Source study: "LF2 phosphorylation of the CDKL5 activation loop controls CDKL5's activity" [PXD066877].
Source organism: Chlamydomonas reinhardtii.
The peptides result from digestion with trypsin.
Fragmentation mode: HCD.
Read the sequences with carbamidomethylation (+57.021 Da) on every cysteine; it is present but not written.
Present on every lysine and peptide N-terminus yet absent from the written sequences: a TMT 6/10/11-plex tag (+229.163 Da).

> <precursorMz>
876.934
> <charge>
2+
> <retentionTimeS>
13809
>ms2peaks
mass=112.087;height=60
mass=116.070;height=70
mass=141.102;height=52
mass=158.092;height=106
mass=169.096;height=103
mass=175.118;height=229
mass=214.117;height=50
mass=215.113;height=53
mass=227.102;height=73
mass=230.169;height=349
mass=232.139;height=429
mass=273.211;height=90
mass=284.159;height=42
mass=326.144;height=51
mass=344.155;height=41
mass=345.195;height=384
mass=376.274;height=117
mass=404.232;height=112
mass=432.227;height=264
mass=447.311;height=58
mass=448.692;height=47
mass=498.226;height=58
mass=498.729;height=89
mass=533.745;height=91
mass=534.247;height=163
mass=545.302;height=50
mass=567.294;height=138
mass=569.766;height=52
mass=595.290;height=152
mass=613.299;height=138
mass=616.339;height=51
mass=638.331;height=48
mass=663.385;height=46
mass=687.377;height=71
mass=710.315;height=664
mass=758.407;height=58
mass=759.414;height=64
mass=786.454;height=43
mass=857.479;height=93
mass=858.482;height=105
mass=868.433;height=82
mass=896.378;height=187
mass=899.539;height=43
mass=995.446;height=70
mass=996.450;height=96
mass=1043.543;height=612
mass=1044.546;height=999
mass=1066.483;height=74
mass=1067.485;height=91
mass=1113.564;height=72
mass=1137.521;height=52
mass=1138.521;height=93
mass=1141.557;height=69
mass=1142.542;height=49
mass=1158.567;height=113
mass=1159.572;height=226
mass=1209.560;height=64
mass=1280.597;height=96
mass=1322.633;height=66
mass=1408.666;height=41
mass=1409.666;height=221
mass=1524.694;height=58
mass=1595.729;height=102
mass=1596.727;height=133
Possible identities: {"DSYN(deam)GEVAAAALEGR": "99%"}
Modified residues: deamidation on N4
Matched intensity: 53%
Bonds covered: 11 of 14
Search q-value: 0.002
Measured neutral mass: 1751.853 Da
Order not fixed by the main ion series: G5-E6, A11-E13
Ions assigned: 175.118 (y_1); 232.139 (y_2); 545.302 (y_5); 616.339 (y_6); 687.377 (y_7); 758.407 (y_8); 857.479 (y_9); 1043.543 (y_11); 1158.567 (y_12); 1408.666 (y_14); 345.195 (b_1); 432.227 (b_2); 595.290 (b_3); 710.315 (b_4); 896.378 (b_6); 995.446 (b_7); 1066.483 (b_8); 1137.521 (b_9); 158.092 (y_1-NH3); 215.113 (y_2-NH3); 344.155 (y_3-NH3); 404.232 (a_2); 567.294 (a_3); 214.117 (int(AAA)); 112.087 (imm(R-NH3)); 230.169 (tag ion); 1067.485 (b_8 13C)